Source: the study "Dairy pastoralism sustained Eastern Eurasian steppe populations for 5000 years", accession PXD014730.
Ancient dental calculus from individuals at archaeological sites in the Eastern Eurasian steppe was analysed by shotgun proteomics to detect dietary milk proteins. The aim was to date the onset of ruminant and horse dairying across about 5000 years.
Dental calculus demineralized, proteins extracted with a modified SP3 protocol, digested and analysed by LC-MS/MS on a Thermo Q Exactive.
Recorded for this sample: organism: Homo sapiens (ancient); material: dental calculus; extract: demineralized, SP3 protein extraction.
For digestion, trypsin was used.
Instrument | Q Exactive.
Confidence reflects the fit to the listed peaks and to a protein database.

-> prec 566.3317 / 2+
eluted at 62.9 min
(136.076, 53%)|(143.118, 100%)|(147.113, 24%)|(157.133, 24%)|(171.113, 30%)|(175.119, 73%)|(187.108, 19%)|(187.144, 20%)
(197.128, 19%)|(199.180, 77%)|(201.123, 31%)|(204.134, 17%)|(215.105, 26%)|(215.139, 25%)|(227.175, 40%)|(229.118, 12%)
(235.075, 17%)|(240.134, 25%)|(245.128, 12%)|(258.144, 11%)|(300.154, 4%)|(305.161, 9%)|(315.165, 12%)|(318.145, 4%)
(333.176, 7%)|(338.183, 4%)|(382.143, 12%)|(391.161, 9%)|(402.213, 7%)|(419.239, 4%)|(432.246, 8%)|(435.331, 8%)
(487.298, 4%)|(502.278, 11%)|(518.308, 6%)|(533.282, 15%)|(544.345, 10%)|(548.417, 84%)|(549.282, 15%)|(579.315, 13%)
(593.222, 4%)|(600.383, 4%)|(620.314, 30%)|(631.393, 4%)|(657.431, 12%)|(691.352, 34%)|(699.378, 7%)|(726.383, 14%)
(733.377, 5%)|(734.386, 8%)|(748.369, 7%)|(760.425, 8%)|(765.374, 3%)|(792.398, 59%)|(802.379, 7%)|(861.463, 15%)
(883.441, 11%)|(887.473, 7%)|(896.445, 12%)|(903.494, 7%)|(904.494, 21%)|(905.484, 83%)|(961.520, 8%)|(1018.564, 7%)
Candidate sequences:
- LILTASGGPFR (50%)
- LLLTASGGPFR (50%)
Precursor neutral mass: 1130.649 Da
Peak assignments (best match):
y9 905.48
a2 199.18
y1 175.12
y8 792.40
b2 227.18
y7 691.35
y6 620.31
y5 533.28
y2-NH3 305.16
y9-H2O 887.47
y10 1018.56
y3-NH3 402.21
y3 419.24